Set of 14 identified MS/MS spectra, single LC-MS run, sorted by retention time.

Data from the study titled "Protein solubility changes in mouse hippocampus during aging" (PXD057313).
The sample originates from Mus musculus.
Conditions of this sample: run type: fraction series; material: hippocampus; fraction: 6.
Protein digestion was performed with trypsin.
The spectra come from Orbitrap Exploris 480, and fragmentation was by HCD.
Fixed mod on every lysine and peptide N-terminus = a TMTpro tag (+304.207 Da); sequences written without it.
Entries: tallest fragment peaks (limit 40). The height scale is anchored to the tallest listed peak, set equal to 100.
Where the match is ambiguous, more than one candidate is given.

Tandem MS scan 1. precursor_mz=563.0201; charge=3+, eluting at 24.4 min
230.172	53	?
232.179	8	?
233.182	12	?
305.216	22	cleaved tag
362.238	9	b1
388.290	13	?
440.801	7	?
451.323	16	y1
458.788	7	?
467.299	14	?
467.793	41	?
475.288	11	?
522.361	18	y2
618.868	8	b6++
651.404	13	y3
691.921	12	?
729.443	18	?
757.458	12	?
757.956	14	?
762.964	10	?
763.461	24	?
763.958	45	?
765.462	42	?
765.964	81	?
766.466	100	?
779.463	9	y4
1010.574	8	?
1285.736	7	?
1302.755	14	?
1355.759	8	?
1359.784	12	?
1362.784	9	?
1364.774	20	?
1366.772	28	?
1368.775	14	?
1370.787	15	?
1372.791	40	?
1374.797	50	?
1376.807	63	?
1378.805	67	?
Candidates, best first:
1) GNKQEAK - very likely, 90%
Monoisotopic mass: 1686.0246 Da

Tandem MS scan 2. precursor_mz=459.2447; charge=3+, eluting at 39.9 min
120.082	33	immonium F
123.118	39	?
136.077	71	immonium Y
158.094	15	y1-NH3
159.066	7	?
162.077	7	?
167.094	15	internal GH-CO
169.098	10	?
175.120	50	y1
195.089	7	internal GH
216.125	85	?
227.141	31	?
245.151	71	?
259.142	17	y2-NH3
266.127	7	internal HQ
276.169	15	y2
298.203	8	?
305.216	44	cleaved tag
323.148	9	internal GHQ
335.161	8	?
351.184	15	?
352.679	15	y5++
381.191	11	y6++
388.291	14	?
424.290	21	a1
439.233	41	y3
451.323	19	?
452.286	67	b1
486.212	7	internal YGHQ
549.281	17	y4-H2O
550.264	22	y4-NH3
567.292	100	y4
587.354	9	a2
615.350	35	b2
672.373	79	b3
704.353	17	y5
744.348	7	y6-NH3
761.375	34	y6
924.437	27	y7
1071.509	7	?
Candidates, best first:
1) FYGHQYTR - near certain, 99%
Monoisotopic mass: 1374.7005 Da

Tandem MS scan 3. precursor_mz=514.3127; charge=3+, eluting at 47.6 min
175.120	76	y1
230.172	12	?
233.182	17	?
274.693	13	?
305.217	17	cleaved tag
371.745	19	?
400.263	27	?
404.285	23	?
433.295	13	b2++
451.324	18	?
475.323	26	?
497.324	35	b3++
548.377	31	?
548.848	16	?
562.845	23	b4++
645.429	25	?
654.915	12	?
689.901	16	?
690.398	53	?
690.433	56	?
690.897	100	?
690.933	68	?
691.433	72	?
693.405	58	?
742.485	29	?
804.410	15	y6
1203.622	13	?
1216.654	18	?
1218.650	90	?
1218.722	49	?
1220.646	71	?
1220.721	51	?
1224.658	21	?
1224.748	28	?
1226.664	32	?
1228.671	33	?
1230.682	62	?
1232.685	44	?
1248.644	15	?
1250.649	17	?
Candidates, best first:
1) KQQMLER - near certain, 98%
Monoisotopic mass: 1539.9052 Da

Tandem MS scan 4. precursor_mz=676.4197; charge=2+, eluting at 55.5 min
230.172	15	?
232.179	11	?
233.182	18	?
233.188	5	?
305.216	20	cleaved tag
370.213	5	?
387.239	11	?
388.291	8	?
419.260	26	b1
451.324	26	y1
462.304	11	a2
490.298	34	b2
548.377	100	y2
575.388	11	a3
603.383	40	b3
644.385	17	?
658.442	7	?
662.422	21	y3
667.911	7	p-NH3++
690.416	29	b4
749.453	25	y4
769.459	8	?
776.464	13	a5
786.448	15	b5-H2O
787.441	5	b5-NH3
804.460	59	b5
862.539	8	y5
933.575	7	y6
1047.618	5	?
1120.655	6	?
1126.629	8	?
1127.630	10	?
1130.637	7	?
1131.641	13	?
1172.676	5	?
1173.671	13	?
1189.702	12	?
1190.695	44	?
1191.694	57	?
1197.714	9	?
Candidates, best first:
1) NALSNPK - near certain, 99%
Monoisotopic mass: 1350.8116 Da

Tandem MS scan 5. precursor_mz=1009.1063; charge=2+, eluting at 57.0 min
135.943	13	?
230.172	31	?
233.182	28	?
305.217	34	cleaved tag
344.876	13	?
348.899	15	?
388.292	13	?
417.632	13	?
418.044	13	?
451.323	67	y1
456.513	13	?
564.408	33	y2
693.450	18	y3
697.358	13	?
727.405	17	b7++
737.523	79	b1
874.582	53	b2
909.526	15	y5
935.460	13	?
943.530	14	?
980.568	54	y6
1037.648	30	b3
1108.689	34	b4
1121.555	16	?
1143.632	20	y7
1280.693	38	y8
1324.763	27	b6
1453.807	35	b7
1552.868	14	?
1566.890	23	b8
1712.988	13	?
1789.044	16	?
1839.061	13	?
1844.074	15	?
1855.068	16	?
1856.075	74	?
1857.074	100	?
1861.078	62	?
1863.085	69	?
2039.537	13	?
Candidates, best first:
1) KHYASEEIK - near certain, 99%
Monoisotopic mass: 2016.1826 Da

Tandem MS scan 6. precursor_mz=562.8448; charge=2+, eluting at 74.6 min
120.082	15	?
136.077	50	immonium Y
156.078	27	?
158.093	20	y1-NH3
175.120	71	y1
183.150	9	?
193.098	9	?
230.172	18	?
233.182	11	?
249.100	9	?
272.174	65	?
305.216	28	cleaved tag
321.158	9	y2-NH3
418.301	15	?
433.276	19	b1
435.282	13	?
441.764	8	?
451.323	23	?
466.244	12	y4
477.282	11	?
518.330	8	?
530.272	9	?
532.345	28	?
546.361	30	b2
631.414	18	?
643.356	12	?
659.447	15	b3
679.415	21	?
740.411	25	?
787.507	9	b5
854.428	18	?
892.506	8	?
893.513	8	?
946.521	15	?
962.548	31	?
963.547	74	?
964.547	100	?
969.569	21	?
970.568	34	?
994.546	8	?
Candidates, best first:
1) QLIAGYR - near certain, 98%
Monoisotopic mass: 1123.6674 Da

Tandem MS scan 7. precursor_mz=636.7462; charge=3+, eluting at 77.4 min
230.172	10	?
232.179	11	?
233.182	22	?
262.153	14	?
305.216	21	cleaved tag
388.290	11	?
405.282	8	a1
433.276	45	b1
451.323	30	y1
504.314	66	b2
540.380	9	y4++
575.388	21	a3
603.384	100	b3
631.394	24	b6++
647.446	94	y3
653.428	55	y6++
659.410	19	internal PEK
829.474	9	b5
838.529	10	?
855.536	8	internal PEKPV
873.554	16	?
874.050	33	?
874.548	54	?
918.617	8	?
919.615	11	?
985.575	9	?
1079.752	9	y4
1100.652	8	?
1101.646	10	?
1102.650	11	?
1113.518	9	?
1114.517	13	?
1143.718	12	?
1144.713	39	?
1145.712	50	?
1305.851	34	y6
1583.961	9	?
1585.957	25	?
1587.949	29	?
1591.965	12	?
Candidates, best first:
1) QAVPEKPVK - near certain, 99%
Monoisotopic mass: 1907.2026 Da

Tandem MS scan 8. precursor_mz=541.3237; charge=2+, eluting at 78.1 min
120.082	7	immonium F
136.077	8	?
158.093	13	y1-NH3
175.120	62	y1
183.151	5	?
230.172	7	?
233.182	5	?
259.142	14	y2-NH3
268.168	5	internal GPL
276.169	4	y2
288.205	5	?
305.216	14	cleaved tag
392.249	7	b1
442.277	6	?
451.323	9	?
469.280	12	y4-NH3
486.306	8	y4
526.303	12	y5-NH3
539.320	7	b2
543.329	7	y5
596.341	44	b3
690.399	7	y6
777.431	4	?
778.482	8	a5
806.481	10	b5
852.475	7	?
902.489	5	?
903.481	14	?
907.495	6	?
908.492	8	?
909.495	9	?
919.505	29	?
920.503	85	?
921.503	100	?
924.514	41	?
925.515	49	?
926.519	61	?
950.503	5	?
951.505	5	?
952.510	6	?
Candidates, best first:
1) SFGPLTR - near certain, 98%
Monoisotopic mass: 1080.6252 Da

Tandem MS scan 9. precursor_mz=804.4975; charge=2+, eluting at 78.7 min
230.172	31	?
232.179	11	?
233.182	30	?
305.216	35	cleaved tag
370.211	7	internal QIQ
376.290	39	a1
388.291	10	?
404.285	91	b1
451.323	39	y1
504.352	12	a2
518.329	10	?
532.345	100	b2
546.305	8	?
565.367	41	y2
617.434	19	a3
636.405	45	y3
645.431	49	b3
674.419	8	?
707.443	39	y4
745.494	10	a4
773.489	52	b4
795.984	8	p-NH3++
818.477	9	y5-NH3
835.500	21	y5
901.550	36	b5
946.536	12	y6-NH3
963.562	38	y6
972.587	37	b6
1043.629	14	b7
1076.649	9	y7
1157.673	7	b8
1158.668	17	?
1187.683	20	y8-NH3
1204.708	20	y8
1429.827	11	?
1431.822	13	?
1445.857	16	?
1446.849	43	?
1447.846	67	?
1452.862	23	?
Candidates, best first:
1) VQIQQAANK - near certain, 99%
Monoisotopic mass: 1606.9652 Da

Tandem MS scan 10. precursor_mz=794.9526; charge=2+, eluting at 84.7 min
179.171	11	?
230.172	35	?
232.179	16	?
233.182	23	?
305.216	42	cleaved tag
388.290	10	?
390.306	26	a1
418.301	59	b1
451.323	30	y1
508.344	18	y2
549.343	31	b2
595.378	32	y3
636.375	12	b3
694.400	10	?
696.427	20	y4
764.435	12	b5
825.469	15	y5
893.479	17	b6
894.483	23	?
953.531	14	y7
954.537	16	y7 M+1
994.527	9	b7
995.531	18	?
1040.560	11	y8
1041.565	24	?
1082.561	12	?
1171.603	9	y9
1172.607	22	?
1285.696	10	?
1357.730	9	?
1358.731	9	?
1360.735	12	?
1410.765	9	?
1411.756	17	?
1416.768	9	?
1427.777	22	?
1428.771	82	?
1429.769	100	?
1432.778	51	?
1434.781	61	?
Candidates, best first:
1) LMSGAETSGK - near certain, 99%
Monoisotopic mass: 1587.8787 Da

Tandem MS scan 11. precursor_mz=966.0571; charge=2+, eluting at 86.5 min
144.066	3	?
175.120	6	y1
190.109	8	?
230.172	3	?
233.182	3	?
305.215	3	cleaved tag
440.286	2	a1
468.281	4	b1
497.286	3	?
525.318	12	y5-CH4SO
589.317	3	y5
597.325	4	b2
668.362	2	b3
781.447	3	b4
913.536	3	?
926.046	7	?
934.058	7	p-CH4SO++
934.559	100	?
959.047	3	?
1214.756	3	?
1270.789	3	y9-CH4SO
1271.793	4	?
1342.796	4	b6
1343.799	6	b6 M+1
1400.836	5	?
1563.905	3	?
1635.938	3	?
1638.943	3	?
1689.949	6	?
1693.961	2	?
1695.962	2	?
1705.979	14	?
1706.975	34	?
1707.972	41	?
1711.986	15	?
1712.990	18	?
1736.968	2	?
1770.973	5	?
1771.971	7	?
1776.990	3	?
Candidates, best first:
1) YEALKEPM(ox)VAR - very likely, 90%
Monoisotopic mass: 1930.0843 Da

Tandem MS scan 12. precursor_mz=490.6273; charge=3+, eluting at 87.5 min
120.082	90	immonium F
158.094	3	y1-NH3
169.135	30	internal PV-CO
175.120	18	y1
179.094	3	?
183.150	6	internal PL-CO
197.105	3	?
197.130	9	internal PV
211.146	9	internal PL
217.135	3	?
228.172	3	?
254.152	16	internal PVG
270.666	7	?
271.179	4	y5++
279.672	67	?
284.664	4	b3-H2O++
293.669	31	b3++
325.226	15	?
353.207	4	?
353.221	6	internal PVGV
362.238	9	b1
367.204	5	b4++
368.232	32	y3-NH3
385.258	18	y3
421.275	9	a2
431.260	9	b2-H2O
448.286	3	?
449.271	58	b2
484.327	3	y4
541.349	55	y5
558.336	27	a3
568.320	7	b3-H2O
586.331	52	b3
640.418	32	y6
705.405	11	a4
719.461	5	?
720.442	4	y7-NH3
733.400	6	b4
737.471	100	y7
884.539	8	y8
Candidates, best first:
1) GSHFPVGVPLR - near certain, 99%
Monoisotopic mass: 1468.8475 Da

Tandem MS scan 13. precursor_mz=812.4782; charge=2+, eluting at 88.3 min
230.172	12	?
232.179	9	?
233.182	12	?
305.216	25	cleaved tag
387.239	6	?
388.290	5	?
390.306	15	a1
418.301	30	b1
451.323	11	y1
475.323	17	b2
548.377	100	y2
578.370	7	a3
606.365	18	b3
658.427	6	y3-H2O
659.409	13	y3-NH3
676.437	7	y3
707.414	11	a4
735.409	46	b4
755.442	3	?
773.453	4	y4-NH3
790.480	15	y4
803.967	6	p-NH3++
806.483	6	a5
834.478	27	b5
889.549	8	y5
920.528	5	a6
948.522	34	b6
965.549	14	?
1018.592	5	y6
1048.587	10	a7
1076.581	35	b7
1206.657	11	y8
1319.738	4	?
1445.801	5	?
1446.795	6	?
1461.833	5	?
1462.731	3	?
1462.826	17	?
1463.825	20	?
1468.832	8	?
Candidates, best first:
1) LGMEVNQPK - near certain, 99%
Monoisotopic mass: 1622.9311 Da

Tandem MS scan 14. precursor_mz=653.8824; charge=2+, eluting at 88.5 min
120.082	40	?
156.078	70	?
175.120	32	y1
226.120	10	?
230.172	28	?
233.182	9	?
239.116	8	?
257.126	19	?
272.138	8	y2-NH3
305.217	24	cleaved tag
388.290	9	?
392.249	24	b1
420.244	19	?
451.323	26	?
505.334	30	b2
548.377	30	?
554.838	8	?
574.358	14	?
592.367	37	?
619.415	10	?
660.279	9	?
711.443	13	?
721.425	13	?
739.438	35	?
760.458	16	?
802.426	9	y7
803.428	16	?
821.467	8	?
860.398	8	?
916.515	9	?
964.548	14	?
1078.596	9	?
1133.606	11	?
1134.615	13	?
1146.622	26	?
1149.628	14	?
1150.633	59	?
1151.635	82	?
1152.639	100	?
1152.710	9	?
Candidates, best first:
1) SLPMSVVNR - very likely, 90%
Monoisotopic mass: 1305.7399 Da